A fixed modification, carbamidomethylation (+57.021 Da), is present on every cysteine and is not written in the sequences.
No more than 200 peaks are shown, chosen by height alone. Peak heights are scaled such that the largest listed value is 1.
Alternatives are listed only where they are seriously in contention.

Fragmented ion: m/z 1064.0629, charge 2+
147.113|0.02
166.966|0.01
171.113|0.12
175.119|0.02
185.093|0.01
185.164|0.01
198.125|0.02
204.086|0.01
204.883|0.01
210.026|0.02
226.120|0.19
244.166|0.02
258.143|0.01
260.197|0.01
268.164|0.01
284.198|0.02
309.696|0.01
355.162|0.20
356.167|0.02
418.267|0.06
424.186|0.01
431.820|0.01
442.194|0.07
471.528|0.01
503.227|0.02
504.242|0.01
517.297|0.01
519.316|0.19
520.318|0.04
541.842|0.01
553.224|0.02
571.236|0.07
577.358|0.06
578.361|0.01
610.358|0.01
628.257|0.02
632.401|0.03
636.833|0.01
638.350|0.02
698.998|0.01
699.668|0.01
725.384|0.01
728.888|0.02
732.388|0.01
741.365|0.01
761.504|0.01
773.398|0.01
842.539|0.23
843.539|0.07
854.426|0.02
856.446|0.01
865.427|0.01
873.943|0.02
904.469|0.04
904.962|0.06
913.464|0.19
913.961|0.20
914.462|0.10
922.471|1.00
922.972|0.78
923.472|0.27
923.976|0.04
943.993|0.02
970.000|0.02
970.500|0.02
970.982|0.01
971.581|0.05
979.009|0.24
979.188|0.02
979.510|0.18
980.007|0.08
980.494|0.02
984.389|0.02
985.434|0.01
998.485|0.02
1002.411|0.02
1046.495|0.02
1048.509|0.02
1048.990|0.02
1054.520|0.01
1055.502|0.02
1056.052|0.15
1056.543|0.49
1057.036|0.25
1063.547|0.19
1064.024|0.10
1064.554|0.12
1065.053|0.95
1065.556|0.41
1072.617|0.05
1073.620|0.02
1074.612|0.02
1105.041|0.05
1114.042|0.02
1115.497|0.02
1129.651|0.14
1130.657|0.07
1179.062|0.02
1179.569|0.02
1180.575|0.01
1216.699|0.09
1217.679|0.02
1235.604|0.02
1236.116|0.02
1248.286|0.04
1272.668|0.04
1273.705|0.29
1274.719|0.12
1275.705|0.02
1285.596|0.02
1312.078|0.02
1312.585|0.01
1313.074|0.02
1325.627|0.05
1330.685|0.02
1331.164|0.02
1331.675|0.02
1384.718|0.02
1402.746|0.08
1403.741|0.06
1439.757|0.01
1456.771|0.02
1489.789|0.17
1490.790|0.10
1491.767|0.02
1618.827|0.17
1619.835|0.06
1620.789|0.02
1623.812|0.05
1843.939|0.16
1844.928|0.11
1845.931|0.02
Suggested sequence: AVLPQESEGSGTEPLITGTLK (prob. 0.99)
Formula: C92H155N23O34
Measured neutral mass: 2126.111 Da
Stretches of unproven order: A1-V2, G9-S10, P14-L15, G18-T19
Fragment matches: 147.113 -> y1; 171.113 -> b2; 198.125 -> internal PQ-CO; 226.120 -> internal PQ; 260.197 -> y2; 284.198 -> b3; 355.162 -> internal PQE; 356.167 -> internal PQE iso1; 418.267 -> y4; 442.194 -> internal PQES; 519.316 -> y5; 520.318 -> y5 iso1; 571.236 -> internal PQESE; 610.358 -> a6; 628.257 -> internal PQESEG; 632.401 -> y6; 638.350 -> b6; 725.384 -> b7; 842.539 -> y8; 843.539 -> y8 iso1; 854.426 -> b8; 865.427 -> y17-NH3^2; 873.943 -> y17^2; 913.464 -> y18-H2O^2; 913.961 -> y18-H2O^2 iso1; 914.462 -> y18-H2O^2 iso2; 922.471 -> y18^2; 922.972 -> y18^2 iso1; 923.472 -> y18^2 iso2; 923.976 -> y18^2 iso3; 970.000 -> y19-H2O^2; 970.500 -> y19-H2O^2 iso1; 971.581 -> y9; 979.009 -> y19^2; 979.510 -> y19^2 iso1; 980.007 -> y19^2 iso2; 998.485 -> b10; 1055.502 -> b11; 1072.617 -> y10; 1073.620 -> y10 iso1; 1129.651 -> y11; 1130.657 -> y11 iso1; 1273.705 -> y13; 1274.719 -> y13 iso1; 1285.596 -> b13; 1402.746 -> y14; 1403.741 -> y14 iso1; 1489.789 -> y15; 1490.790 -> y15 iso1; 1618.827 -> y16; 1619.835 -> y16 iso1; 1843.939 -> y18; 1844.928 -> y18 iso1; 1845.931 -> y18 iso2

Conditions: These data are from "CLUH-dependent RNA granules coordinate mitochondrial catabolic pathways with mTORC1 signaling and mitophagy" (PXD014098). Organism: Mus musculus. The proteins were cleaved with trypsin. The fragmentation method was HCD, and the measurements were made on Q Exactive.